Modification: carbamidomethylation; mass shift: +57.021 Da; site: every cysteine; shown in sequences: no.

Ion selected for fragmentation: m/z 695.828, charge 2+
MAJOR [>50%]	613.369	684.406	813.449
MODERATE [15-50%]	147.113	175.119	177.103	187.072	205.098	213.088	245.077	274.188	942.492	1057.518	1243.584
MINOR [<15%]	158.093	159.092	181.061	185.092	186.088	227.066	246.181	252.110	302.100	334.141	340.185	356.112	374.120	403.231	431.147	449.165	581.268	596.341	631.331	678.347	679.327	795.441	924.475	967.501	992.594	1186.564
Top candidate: FGEDEEAPIEVR
Certainty: high
Alternative assignments: nothing close
Calculated monoisotopic mass: 1389.6412 Da | Share of listed intensity explained: 80% | Bond coverage: 10 of 11 | Observed mass: 1389.641 Da
Ion assignments:
613.369 y5
684.406 y6
813.449 y7
1057.518 y9
175.119 y1
205.098 b2
942.492 y8
274.188 y2
1243.584 y11
245.077 ED internal
177.103 a2
187.072 GE internal
334.141 b3
449.165 b4
302.100 GED internal
374.120 EDE internal
158.093 y1-NH3
1186.564 y10
403.231 y3
795.441 y7-H2O
924.475 y8-H2O
596.341 y5-NH3
356.112 EDE-H2O internal
227.066 ED-H2O internal
340.185 PIE internal

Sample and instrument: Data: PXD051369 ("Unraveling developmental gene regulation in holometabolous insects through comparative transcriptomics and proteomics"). The sample originates from Bombyx mori. The sample: material: whole animal; time: pupa, day 3 post-pupation; stage: pupa. Protein cleavage by trypsin. The instrument was Orbitrap Exploris 480, and the fragmentation method was HCD.